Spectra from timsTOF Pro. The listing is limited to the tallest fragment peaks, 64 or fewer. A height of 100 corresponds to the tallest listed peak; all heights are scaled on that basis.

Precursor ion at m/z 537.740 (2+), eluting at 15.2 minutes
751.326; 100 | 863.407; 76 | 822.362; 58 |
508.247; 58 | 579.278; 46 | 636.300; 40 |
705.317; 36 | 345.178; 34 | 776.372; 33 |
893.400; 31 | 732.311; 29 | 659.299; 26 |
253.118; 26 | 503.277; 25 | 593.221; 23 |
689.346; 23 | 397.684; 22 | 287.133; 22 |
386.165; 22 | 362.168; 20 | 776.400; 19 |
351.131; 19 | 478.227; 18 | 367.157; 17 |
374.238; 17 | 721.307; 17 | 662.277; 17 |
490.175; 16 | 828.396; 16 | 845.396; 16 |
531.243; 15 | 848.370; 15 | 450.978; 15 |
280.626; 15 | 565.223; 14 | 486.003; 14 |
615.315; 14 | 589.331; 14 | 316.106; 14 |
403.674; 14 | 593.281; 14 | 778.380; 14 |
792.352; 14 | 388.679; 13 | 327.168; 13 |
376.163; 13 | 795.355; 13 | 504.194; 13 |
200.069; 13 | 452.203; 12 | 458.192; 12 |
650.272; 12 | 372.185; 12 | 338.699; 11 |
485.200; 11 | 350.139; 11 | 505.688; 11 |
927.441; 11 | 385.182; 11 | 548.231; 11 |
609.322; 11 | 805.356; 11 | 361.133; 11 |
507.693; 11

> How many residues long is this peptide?
10 residues long.

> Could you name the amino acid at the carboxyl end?
Y (tyrosine).

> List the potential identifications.
TKDYAGDAAY
Match confidence: 99%

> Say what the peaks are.
751.326 -> b7; 822.362 -> b8; 579.278 -> b5; 636.300 -> b6; 345.178 -> b3; 893.400 -> b9; 253.118 -> y2; 478.227 -> internal KDYA; 367.157 -> b7-H2O(2+); 327.168 -> b3-H2O; 376.163 -> b7(2+)

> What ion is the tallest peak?
What appears at m/z 751.326 is b7, namely the first 7 residues (TKDYAGD), charge 1+.

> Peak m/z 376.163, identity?
At m/z 376.163 the ion is b7(2+), which denotes the first 7 residues (TKDYAGD), charge 2+.

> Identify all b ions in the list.
b3, b5, b6, b7, b8 and b9.

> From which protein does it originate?
Embryonic protein DC-8-like (LOC101509550, A0A1S2YPX2, Cicer arietinum), residues 261 to 270; it is shared, with other genes numbering 1.